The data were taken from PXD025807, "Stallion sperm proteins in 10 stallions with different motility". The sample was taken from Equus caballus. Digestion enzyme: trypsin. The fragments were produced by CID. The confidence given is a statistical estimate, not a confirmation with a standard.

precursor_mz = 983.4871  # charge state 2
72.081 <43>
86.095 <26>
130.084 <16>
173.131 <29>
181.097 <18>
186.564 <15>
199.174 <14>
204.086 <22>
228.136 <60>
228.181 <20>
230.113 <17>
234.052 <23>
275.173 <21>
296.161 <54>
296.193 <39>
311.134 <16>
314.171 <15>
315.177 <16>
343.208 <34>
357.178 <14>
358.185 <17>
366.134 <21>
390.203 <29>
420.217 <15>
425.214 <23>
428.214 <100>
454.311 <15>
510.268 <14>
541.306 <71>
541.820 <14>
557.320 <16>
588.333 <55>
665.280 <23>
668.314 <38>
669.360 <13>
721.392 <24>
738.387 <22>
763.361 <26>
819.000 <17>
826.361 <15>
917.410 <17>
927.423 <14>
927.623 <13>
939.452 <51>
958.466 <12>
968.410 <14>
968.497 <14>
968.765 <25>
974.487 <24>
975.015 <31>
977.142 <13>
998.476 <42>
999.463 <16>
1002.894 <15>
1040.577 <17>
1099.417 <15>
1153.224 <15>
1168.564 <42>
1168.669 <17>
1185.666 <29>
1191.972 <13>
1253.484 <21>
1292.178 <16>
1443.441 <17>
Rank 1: VQEAIQEGIASATMFDGAK
Est. probability: 0.99
Modifications: none
Elemental formula: C84H136N22O30S
Calculated monoisotopic mass: 1964.9513 Da
Precursor mass error: +4.2 ppm
Matched intensity: 41%
Bond coverage: 11 of 18
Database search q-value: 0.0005
Ions assigned:
  428.214 b4
  541.306 b5
  228.136 b2
  296.161 int EAI-18
  72.081 imm(V)
  1168.564 y12
  998.476 y10
  668.314 y6
  390.203 y4
  86.095 imm(L/I)
  974.487 precursor-18^2
  275.173 y3
  230.113 int ASA
  130.084 y1-17
  314.171 int EAI
  968.497 b9
  357.178 b3
  927.423 y9
  669.360 b6